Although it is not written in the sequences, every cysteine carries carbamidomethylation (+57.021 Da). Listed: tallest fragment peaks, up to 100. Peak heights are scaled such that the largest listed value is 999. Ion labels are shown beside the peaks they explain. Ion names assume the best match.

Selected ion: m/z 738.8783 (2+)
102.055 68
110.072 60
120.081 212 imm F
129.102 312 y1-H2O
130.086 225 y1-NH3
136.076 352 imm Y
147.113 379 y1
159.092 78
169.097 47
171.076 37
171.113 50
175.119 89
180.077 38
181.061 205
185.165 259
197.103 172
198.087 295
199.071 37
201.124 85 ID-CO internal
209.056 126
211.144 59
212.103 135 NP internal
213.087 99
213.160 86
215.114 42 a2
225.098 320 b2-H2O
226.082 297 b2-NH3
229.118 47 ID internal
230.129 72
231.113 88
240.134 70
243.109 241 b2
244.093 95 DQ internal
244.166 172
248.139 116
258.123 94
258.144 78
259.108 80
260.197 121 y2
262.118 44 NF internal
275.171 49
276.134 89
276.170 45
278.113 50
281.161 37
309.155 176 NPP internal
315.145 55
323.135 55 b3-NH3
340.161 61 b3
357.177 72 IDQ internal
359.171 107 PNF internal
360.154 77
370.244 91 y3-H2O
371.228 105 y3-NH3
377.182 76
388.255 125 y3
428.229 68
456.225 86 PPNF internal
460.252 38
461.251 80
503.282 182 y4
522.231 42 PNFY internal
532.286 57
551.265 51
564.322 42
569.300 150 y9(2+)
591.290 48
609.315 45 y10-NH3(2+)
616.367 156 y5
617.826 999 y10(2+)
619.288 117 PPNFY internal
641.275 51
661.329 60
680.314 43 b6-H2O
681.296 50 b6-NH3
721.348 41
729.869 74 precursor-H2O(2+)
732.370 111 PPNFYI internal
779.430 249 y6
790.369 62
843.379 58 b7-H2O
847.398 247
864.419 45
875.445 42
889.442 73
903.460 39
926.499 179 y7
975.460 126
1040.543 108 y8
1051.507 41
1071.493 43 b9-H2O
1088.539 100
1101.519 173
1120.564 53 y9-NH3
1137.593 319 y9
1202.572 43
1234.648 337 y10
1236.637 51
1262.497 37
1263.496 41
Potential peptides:
1) QNPPNFYIDQIK	0.99
Monoisotopic mass: 1475.7409 Da
Precursor mass error: +0.8 ppm
Cleavages seen: 10 of 11
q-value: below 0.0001
Taxon: Dicentrarchus labrax
Observed mass: 1475.742 Da
Order taken from the database: Q1-N2

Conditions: The sample under study is from Dicentrarchus labrax. Conditions of this sample: material: liver; time: 85 days of feeding. Digestion: trypsin. Note that the instrument was Q Exactive.